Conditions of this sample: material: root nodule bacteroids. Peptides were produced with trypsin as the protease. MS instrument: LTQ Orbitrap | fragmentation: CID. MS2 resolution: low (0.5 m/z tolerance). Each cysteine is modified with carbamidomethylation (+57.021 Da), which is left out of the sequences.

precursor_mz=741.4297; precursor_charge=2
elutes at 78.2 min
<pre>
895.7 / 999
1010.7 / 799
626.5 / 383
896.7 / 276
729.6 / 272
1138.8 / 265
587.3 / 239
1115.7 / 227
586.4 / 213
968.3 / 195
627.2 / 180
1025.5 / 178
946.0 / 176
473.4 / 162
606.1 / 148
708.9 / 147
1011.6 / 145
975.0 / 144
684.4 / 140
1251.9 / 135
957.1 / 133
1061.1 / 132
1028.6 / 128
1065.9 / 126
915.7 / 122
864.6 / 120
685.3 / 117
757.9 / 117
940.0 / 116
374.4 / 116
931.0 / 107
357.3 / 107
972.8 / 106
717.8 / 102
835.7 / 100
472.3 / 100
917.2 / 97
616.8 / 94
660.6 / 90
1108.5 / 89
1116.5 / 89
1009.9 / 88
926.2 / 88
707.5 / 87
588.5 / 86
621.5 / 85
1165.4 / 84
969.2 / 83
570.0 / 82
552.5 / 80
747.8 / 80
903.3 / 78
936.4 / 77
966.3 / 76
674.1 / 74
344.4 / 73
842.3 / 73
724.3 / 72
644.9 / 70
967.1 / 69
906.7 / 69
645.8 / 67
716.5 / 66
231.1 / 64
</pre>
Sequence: MVLQDPIVIVGAAR
Assignment confidence: 0.99
PTMs: none
Mass error: +0.9 ppm
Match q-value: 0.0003
Neutral mass: 1480.845 Da
Fragment assignments:
ion	m/z
b3	344.4
y4-NH3	357.3
y4	374.4
b4	472.3
y5	473.4
y11²⁺	570.0
y6	586.4
b5	587.3
b5 isotope	588.5
y12²⁺	626.5
b6	684.4
y9	895.7
y10	1010.7
y10 isotope	1011.6
y11	1138.8
y12	1251.9